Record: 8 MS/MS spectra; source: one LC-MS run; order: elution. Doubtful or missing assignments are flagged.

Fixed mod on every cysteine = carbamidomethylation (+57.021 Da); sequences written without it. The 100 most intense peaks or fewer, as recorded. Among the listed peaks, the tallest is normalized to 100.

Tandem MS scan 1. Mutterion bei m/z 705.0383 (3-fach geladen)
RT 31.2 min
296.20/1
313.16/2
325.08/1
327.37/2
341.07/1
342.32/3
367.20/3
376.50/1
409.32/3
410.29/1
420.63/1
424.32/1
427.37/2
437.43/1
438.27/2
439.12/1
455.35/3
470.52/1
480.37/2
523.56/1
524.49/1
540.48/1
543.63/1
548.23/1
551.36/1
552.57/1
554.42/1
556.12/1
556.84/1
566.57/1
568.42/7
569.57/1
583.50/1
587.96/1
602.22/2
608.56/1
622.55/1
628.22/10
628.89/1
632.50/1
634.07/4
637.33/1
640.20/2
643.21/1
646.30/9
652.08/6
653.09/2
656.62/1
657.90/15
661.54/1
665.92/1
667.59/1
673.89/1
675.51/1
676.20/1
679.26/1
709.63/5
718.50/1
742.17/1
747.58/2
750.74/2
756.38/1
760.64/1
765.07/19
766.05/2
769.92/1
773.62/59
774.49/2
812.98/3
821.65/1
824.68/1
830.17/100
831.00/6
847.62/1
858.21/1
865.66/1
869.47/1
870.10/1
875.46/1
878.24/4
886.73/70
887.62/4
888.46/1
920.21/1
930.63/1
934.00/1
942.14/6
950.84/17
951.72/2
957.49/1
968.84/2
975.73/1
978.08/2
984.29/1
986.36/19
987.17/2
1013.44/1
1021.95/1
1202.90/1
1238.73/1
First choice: AAAQLLQSQAQQS(+27.99)GAQQTKK (confidence 0.45); alternatively AAAQLLQS(+27.99)QAQQSGAQQTKK (confidence 0.20); alternatively AAAQLLQSQAQQSGAQQT(+27.99)KK (confidence 0.20)
The peaks do not settle the modification site.
Protein: Septin-11 (Septin11, B3GNI6)
Protein's organism: Rattus norvegicus
Labelled peaks, assuming the first: y15(2+) = 830.17, y16(2+) = 886.73, y14(2+) = 773.62, y18(2+) = 986.36, y17(2+) = 950.84, y18(3+) = 657.90, y17-H2O(3+) = 628.22, b6 = 568.42, y13(2+) = 709.63, b5 = 455.35, b4 = 342.32, y11(2+) = 602.22, b6 M+1 = 569.57

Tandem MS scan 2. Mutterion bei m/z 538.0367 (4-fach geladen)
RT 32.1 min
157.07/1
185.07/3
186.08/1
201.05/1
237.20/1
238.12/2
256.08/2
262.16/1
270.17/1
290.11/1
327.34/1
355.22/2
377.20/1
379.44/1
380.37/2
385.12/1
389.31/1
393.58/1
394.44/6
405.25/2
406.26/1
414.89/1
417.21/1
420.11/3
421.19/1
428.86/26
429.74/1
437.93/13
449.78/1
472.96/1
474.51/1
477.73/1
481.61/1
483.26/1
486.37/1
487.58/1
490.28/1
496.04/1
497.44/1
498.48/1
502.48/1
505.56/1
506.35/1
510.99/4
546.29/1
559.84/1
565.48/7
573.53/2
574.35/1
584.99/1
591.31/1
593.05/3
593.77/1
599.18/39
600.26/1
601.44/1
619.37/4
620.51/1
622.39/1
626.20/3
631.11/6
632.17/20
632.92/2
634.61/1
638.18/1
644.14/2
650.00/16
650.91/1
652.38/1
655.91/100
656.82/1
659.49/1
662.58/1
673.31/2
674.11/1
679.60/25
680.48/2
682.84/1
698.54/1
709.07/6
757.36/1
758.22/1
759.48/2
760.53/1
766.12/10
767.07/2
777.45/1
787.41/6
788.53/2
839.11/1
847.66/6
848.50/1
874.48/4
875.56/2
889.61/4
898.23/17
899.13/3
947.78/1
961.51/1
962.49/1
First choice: LAAVTYNGVDNN(+0.98)KNKGQLTK (confidence 0.60); alternatively LAAVTYNGVDN(+0.98)NKNKGQLTK (confidence 0.25); alternatively LAAVTYNGVDNNKN(+0.98)KGQLTK (confidence 0.10)
The peaks do not settle the modification site.
Labelled peaks, assuming the first: y18(3+) = 655.91, y16(3+) = 599.18, y19(3+) = 679.60, y17(3+) = 632.17, y16(2+) = 898.23, y18-H2O(3+) = 650.00, y14(2+) = 766.12, y11(2+) = 631.11, y15(2+) = 847.66, y13(2+) = 709.07, b6 = 619.37, b9 = 889.61, b2 = 185.07, b3-H2O = 238.12, y10(2+) = 573.53, b6 M+1 = 620.51

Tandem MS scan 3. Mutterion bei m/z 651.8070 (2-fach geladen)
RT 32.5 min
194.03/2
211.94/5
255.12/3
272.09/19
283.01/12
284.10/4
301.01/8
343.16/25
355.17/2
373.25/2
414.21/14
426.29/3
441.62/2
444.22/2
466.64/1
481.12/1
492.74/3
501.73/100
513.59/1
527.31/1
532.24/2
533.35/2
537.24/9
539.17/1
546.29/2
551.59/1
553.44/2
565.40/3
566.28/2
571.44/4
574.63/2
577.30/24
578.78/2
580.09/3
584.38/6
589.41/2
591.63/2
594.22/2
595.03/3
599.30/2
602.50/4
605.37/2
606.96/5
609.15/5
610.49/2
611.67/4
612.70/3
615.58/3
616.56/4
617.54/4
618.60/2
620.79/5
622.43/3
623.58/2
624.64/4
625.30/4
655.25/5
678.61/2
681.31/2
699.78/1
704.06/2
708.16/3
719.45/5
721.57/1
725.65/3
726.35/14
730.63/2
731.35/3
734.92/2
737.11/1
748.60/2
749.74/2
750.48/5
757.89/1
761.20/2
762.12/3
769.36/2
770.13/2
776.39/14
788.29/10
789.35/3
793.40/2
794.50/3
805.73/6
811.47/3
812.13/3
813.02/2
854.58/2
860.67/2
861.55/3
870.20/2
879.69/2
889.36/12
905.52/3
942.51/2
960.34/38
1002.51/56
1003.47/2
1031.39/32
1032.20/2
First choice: (+27.99)-GGSAPEGAAYAAPR (confidence 0.85)
PTMs: formylation on the N-terminus
Cleavages seen: 10 of 13
Protein: Catenin delta 2 (Ctnnd2, F1M787)
Protein's organism: Rattus norvegicus
Labelled peaks: y10(2+) = 501.73, y10 = 1002.51, b11 = 960.34, b12 = 1031.39, y3 = 343.16, y5 = 577.30, y2 = 272.09, b9 = 726.35, y8 = 776.39, y4 = 414.21, b10 = 889.36, b4-H2O = 283.01, y11(2+) = 537.24, b4 = 301.01, y7 = 719.45, b8 = 655.25, y2-NH3 = 255.12, y9 = 905.52, y10 M+1 = 1003.47, b12 M+1 = 1032.20

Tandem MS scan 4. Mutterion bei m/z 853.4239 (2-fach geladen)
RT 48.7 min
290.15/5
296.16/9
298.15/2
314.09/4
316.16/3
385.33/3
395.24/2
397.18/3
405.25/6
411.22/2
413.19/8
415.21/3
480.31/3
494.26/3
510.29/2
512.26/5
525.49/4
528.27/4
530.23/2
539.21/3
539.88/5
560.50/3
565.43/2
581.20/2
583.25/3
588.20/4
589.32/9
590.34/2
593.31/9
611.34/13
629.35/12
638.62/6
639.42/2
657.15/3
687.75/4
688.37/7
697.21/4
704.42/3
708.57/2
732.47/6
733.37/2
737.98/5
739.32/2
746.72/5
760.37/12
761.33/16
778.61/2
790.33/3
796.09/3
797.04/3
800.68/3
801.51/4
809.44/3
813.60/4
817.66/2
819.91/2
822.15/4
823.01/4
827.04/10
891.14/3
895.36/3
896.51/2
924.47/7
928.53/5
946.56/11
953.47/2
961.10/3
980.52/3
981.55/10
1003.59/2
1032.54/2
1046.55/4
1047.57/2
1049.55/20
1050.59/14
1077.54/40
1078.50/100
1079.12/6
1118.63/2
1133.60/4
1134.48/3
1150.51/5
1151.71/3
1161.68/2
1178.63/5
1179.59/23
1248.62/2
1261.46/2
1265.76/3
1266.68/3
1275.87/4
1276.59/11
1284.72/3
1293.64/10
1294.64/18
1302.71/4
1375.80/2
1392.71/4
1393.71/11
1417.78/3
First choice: LTVVDTPGYGDAINS(+27.99)R (confidence 0.85)
PTMs: formylation on S15
Cleavages seen: 10 of 15
Labelled peaks: y10 = 1077.54, b6-H2O = 611.34, y7 = 760.37, b6 = 629.35, b9 = 946.56, y12-NH3 = 1276.59, y12 = 1293.64, b3-H2O = 296.16, b4 = 413.19, y2 = 290.15, y11 = 1178.63, b9-H2O = 928.53, b5 = 528.27, y13 = 1392.71, b13 = 1302.71, b13-H2O = 1284.72, y9 = 980.52, a4 = 385.33, b5-H2O = 510.29, b11 = 1118.63, b4-H2O = 395.24, b10 = 1003.59

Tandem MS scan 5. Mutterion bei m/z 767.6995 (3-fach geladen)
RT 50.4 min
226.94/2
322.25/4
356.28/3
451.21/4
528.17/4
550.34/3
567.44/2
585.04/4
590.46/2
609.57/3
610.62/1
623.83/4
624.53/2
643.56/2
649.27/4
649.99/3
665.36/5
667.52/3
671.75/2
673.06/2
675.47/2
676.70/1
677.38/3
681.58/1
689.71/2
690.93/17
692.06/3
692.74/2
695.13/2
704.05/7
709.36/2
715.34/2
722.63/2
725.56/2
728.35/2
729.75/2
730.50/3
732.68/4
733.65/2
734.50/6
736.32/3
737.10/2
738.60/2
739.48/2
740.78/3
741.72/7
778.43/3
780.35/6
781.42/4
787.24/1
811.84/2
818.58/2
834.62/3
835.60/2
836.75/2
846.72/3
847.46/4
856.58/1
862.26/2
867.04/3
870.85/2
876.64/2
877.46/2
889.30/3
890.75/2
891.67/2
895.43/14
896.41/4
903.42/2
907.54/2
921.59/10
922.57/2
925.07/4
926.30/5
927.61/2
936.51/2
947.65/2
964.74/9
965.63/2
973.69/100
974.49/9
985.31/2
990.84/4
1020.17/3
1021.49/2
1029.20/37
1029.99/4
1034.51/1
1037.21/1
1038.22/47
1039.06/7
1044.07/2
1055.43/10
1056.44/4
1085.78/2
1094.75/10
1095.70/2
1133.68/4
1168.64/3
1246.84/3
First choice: ILEPRPQSPDLCDDDVEFR (confidence 0.99)
PTMs: only the fixed ones
Cleavages seen: 14 of 18
Protein: Septin-4 (Septin4, A0A096MJN4)
Protein's organism: Rattus norvegicus
Labelled peaks: y16(2+) = 973.69, y17(2+) = 1038.22, y17-H2O(2+) = 1029.20, y11(2+) = 690.93, y7 = 895.43, y18(2+) = 1094.75, b8 = 921.59, y8 = 1055.43, y16-H2O(2+) = 964.74, b12(2+) = 704.05, y12(2+) = 734.50, y6 = 780.35, y5 = 665.36, y8 M+1 = 1056.44, y7 M+1 = 896.41, y3 = 451.21, b11(2+) = 623.83, b10 = 1133.68, y2 = 322.25, y15(2+) = 925.07, y6 M+1 = 781.42, y4 = 550.34, y9 = 1168.64, b7 = 834.62, b11 = 1246.84, b3 = 356.28, b10(2+) = 567.44, b8 M+1 = 922.57, b7 M+1 = 835.60

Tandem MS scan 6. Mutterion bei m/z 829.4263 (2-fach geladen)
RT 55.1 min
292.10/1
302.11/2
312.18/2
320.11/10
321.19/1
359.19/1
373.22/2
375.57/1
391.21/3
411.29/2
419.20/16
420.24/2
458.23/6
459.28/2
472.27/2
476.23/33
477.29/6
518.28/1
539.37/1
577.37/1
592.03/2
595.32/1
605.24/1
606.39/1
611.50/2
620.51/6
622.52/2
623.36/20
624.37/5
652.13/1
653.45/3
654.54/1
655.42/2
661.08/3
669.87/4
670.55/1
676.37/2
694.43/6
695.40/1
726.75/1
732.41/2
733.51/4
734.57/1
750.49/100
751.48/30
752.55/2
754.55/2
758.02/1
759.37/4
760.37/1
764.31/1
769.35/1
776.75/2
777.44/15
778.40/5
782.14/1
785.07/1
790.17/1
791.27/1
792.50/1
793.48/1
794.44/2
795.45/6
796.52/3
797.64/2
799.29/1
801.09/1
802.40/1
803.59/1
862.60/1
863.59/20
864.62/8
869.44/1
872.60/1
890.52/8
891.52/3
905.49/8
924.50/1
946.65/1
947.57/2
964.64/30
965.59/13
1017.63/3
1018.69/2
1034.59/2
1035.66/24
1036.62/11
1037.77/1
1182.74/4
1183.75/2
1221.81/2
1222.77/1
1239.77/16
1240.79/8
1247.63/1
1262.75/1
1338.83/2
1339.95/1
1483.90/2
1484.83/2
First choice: (+27.99)-QYVGFATLPNQVHR (confidence 0.90)
PTMs: formylation on the N-terminus
Cleavages seen: 10 of 13
Labelled peaks: y6 = 750.49, b4 = 476.23, y8 = 964.64, y6 M+1 = 751.48, y9 = 1035.66, y7 = 863.59, b5 = 623.36, y11 = 1239.77, b3 = 419.20, b7-H2O = 777.44, y8 M+1 = 965.59, y9 M+1 = 1036.62, b2 = 320.11, y7 M+1 = 864.62, b8-H2O = 890.52, y11 M+1 = 1240.79, b6 = 694.43, b4 M+1 = 477.29, y11(2+) = 620.51, b4-H2O = 458.23, b7 = 795.45, b5 M+1 = 624.37, y10 = 1182.74, y12(2+) = 669.87, b7 M+1 = 796.52, a3 = 391.21, y12-H2O(2+) = 661.08, y9-H2O = 1017.63, y5 = 653.45, y2 = 312.18, y11-H2O(2+) = 611.50, b3 M+1 = 420.24, y10 M+1 = 1183.75, y3 = 411.29, y9-H2O M+1 = 1018.69, b6 M+1 = 695.40, y5 M+1 = 654.54

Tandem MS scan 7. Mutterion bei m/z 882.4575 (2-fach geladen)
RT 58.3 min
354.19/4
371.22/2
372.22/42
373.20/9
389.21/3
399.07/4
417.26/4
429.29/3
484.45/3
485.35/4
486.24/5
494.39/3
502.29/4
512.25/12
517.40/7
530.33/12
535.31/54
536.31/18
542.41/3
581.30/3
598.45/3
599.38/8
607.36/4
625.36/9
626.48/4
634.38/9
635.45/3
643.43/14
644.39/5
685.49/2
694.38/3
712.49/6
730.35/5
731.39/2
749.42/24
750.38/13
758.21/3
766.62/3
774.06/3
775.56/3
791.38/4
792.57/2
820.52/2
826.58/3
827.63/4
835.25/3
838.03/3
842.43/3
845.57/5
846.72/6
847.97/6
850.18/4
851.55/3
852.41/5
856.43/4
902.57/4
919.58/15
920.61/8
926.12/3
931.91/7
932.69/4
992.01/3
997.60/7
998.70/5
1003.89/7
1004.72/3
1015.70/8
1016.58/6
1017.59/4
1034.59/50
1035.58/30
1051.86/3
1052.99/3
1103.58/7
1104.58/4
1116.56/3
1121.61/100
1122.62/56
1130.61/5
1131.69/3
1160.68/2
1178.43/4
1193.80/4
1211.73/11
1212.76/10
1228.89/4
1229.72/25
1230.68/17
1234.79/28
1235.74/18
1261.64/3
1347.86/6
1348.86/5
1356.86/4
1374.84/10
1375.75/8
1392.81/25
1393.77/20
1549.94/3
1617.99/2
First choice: ITSDLLSN(+0.98)GIDVYPQK (confidence 0.98)
PTMs: deamidation on N8
Cleavages seen: 10 of 15
Labelled peaks: y10 = 1121.61, y10 M+1 = 1122.62, y4 = 535.31, y9 = 1034.59, y3 = 372.22, y9 M+1 = 1035.58, y11 = 1234.79, b13 = 1392.81, b12 = 1229.72, y6 = 749.42, b13 M+1 = 1393.77, y4 M+1 = 536.31, y11 M+1 = 1235.74, b12 M+1 = 1230.68, y8 = 919.58, b6 = 643.43, y6 M+1 = 750.38, b5-H2O = 512.25, b5 = 530.33, b12-H2O = 1211.73, b13-H2O = 1374.84, b12-H2O M+1 = 1212.76, y3 M+1 = 373.20, y5 = 634.38, b6-H2O = 625.36, b10 = 1015.70, y8 M+1 = 920.61, y10-H2O = 1103.58, y4-H2O = 517.40, b10-H2O = 997.60, y12 = 1347.86, b7-H2O = 712.49, b6 M+1 = 644.39, b11 = 1130.61, y12 M+1 = 1348.86, b4 = 417.26, b6-H2O M+1 = 626.48, a5 = 502.29, b11 M+1 = 1131.69, y5 M+1 = 635.45, a4 = 389.21, b15 = 1617.99

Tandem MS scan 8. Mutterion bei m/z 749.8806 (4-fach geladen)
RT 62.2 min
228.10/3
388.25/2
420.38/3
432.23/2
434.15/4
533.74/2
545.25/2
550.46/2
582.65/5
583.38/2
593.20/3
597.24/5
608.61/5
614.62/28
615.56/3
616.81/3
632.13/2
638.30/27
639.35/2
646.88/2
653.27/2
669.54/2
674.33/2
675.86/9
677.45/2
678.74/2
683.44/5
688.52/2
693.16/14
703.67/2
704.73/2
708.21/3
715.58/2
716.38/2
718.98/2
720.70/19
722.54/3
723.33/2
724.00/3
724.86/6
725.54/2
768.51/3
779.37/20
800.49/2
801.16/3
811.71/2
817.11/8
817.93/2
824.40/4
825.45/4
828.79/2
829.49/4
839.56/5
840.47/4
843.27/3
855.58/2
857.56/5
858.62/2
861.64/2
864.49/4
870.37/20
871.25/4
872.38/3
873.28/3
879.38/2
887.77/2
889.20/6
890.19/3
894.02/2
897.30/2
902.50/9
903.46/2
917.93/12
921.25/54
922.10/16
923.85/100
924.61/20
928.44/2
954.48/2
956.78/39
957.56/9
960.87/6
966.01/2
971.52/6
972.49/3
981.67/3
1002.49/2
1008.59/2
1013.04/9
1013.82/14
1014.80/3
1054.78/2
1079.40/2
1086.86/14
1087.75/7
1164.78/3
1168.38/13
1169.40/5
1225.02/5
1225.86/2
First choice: VQCCLYFIAPSGHGLKPLDIEFM(+15.99)KR via the M+1 peak (confidence 0.99)
PTMs: oxidation on M23
Cleavages seen: 9 of 24
Labelled peaks: y23(3+) = 923.85, y16(2+) = 921.25, y17(2+) = 956.78, y16(3+) = 614.62, y22(3+) = 870.37, y20(3+) = 779.37, y19(2+) = 1086.86, y20(2+) = 1168.38, b7 = 971.52, y4 = 597.24, y6 = 839.56, b6 = 824.40, b7 M+1 = 972.49, b2 = 228.10, b3 = 388.25

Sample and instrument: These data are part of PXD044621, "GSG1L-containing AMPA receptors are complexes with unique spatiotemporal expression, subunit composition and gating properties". The sample was sourced from Rattus norvegicus. Affinity purification from solubilized rat brain membranes; SDS-PAGE, silver stain, lanes cut in two, in-gel trypsin digestion; nano-LC C18 reversed phase, Orbitrap Elite, positive ESI, CID top-10 data-dependent acquisition. Recorded for this sample: material: brain membranes; extract: affinity purified protein complexes, in-gel tryptic digest. Protein cleavage by trypsin. The data come from LTQ Orbitrap Elite. Fragment masses are of low resolution, good to about 0.5 m/z.